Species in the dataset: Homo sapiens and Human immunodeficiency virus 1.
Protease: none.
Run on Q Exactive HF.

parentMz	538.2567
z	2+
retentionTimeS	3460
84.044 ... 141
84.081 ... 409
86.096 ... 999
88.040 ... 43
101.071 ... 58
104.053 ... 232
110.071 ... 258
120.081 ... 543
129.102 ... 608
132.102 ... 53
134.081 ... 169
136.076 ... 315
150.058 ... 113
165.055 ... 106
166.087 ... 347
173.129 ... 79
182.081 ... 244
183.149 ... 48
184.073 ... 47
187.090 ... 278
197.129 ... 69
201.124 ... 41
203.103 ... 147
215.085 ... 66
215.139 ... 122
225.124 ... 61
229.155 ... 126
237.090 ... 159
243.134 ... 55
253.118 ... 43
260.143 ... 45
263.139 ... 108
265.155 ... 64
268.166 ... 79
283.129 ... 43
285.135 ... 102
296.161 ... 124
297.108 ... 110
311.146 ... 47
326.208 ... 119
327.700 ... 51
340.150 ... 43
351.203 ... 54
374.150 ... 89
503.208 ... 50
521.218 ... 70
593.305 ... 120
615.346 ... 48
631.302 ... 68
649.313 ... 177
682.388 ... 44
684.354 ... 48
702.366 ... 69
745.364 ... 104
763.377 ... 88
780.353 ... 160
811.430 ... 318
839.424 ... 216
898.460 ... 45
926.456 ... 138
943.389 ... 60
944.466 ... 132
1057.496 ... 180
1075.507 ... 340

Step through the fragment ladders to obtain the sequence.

The precursor sits at m/z 538.2567 with charge 2+, so the neutral mass is 1074.499 Da.

y ladder, read from the C-terminal end, beginning with water plus a proton (19.018):
y1 150.058: +131.040 = M
y2 237.090: +87.032 = S
y3 374.150: +137.060 = H
y4 521.218: +147.068 = F
y5 649.313: +128.095 = K
y6 780.353: +131.040 = M
Final y -> MH+: 295.15 = residues left unassigned

b series, reading in from the N-terminus, initial value a proton (1.007):
b? 296.161: +295.154 = residues left unassigned
b? 702.366: +406.205 = residues left unassigned
b? 839.424: +137.058 = H
b? 926.456: +87.032 = S
Between the last b ion and the whole peptide (MH+ - H2O): 131.04 = M

Result: <gap 295.154>MKFHSM, incomplete where a mass is shown.

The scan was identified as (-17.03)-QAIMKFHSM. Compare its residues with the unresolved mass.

- (-17.03)-QAI: calculated 295.153, observed 295.154
The peptide's calculated mass is 1074.499 Da.

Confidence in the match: 0.99
Identified fragments: y1 = 150.058, y2 = 237.090, y3 = 374.150, y4 = 521.218, y5 = 649.313, y6 = 780.353, b3 = 296.161, b6 = 702.366, b7 = 839.424, b8 = 926.456, y4-H2O = 503.208, y5-H2O = 631.302, b6-H2O = 684.354, a1 = 84.044, a3 = 268.166, a7 = 811.430, a8 = 898.460, precursor = 1075.507, K-NH3 immonium = 84.081, L/I immonium = 86.096, Q immonium = 101.071, M immonium = 104.053, H immonium = 110.071, F immonium = 120.081